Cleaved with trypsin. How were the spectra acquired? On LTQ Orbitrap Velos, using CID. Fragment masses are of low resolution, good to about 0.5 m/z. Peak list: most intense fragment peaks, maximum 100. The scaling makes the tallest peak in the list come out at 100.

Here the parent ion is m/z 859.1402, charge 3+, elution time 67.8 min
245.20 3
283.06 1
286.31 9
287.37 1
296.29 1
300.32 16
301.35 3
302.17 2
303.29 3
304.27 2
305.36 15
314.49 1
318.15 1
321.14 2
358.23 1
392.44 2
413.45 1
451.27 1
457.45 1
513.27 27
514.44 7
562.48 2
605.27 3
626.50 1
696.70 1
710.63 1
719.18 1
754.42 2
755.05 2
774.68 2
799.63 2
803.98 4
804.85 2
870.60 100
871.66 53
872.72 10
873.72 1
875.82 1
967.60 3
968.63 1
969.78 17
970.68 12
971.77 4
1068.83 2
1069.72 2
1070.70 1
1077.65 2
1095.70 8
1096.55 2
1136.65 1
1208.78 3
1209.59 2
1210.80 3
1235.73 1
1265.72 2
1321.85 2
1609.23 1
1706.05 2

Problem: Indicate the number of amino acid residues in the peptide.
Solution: Length: 20 residues.

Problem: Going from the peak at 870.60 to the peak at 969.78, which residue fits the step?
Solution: Gap: 99.18 | Match: valine (V) | Residue mass: 99.07

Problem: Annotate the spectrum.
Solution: y2 (303.29) | y4 (513.27) | y7 (870.60) | y8 (969.78) | y9 (1068.83) | b3 (562.48) | b6 (967.60) | b7 (1095.70) | b8 (1208.78) | b9 (1321.85) | b11 2+ (754.42) | b12 2+ (803.98) | b13 (1706.05) | y2-NH3 (286.31) | y4 isotope (514.44) | y7 isotope (871.66) | b6 isotope (968.63) | y8 isotope (970.68) | b7 isotope (1096.55) | b8 isotope (1209.59)

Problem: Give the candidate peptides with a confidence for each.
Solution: (+304.21)-SGIM(+15.99)EEQLLDAVVPFLPLQR
Confidence: 0.99

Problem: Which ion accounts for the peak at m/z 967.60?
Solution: m/z 967.60 is labelled b6, which refers to the first 6 residues (SGIMEE), charge 1+.

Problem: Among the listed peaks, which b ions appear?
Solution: b3, b6, b7, b8, b9, b11, b12 and b13.